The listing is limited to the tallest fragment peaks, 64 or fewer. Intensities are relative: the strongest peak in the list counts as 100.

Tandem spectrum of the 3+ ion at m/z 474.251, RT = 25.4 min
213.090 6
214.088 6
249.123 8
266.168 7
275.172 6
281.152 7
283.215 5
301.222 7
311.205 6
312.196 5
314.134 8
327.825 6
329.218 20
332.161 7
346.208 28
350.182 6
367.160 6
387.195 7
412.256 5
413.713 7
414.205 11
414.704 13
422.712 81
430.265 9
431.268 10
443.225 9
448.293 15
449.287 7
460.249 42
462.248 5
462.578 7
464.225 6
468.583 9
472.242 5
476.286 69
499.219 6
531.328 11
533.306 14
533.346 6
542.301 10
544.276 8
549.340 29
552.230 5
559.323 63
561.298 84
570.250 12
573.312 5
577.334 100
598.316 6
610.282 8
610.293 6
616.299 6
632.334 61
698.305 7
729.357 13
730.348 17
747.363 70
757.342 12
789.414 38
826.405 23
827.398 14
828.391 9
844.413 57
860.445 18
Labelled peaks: 249.123 internal TF, 275.172 y2, 281.152 y5^2, 301.222 a3, 311.205 b3-18, 314.134 internal TPD, 329.218 b3, 346.208 y3, 422.712 y8^2, 443.225 y4-17, 448.293 a4, 460.249 y4, 464.225 y9-18^2, 472.242 b9-18^2, 476.286 b4, 544.276 y5-17, 549.340 a5, 559.323 b5-18, 561.298 y5, 570.250 internal PDATNA, 577.334 b5, 632.334 y6, 729.357 y7-18, 747.363 y7, 789.414 b7, 826.405 y8-18, 827.398 y8-17, 844.413 y8, 860.445 b8
Interpretation: KVTFTPDATNAQK
Confidence in the match: 0.99
Mods: none
Elemental formula: C62H101N17O21
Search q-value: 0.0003
Order not fixed by the main ion series: K1-T3, Q12-K13

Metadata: Biological source: Phocaeicola dorei CL02T00C15. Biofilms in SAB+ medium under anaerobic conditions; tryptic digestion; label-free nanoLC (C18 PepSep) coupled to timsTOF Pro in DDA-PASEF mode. Recorded for this sample: strain: CL02T00C15; medium: SAB+ broth. Enzyme used for proteolysis: trypsin. MS used: timsTOF Pro.